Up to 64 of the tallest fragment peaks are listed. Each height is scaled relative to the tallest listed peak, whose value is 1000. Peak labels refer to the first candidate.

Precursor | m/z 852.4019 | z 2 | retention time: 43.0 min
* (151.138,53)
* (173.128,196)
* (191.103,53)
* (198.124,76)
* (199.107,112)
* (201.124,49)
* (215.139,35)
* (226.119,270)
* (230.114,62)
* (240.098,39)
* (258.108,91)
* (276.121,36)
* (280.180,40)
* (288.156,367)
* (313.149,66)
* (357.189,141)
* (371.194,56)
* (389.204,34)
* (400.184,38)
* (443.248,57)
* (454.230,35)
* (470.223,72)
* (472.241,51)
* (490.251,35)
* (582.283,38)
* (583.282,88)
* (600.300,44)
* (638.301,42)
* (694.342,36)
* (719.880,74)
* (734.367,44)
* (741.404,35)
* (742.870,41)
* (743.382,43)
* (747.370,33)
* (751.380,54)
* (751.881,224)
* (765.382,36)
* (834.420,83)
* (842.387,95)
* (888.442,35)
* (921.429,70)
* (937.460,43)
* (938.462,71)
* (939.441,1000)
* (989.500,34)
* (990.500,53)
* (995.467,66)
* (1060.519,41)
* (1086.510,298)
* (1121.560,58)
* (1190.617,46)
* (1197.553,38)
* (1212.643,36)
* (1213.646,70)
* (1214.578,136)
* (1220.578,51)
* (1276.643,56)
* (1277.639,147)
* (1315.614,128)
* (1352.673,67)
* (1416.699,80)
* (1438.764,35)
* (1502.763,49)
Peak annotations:
mz,ion
258.108,b3-H2O
276.121,b3
288.156,int(SSL)
313.149,int(PSQ)
371.194,b4-H2O
389.204,b4
400.184,int(PSQS)
470.223,y8++
472.241,b5-H2O
490.251,b5
600.300,b6-H2O
747.370,b7-H2O
765.382,b7
842.387,y7
921.429,y8-H2O
939.441,y8
1086.510,y9
1197.553,y10-NH3
1214.578,y10
1315.614,y11
Candidate: TSSLTQFPPSQSEER[+10.0083] (confidence 0.90)
Calculated monoisotopic mass: 1702.8038 Da
Matched intensity: 47%
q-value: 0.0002

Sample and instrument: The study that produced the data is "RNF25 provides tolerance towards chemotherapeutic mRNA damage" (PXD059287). Sample source (organism): Homo sapiens. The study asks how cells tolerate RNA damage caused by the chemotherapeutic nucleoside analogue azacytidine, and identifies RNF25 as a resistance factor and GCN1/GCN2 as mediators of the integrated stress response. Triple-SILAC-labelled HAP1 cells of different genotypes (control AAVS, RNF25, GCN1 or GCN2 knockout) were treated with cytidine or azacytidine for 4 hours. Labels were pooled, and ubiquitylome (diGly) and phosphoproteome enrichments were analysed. Recorded for this sample: strain: HAP1; material: cells; dose: 5 µM; time: 4 hours; extract: diGly (ubiquitin remnant) peptide enrichment. The digest was prepared with trypsin. The instrument in this experiment was Q Exactive Plus; ions were fragmented by HCD.